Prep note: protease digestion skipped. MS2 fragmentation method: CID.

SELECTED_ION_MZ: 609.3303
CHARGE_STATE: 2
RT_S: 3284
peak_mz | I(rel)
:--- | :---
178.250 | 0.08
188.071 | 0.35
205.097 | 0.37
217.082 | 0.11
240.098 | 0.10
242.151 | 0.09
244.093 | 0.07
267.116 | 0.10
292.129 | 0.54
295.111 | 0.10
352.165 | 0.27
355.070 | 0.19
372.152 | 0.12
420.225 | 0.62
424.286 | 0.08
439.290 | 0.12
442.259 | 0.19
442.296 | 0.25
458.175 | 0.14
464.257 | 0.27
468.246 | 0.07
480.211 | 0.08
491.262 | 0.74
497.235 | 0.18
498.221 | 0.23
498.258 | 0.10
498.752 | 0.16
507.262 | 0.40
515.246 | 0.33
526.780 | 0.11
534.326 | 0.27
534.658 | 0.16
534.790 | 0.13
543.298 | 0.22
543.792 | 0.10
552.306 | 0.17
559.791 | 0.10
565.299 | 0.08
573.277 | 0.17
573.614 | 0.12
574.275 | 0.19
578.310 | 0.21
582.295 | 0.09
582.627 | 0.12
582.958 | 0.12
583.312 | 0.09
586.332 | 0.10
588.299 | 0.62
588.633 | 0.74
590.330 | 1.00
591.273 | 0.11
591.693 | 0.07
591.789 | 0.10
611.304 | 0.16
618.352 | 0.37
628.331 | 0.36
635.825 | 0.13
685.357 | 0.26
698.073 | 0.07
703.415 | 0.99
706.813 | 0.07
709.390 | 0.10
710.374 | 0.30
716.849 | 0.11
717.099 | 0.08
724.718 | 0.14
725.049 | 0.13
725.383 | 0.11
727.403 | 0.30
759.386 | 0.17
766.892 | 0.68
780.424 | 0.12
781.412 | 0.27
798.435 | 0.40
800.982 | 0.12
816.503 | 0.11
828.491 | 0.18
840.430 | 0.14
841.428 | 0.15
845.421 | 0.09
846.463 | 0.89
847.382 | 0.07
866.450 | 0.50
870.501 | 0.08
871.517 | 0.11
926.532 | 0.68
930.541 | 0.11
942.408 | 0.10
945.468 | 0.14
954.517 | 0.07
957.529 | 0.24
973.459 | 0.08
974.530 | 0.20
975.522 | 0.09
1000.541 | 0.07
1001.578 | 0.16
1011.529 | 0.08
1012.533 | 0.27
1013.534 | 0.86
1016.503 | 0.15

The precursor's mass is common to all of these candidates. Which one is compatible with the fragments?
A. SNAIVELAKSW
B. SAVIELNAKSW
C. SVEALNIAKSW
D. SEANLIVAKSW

(D)
Number of matched b and y ions: 7 for A, 7 for B, 7 for C and 15 for D.

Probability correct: 0.99
Annotation: 205.097: y1+, 292.129: y2+, 420.225: y3+, 491.262: y4+, 590.330: y5+, 703.415: y6+, 816.503: y7+, 930.541: y8+, 1001.578: y9+, 217.082: b2+, 515.246: b5+, 628.331: b6+, 727.403: b7+, 798.435: b8+, 926.532: b9+, 497.235: b5-H2O+, 498.221: b5-NH3+, 611.304: b6-NH3+, 709.390: b7-H2O+, 710.374: b7-NH3+, 780.424: b8-H2O+, 781.412: b8-NH3+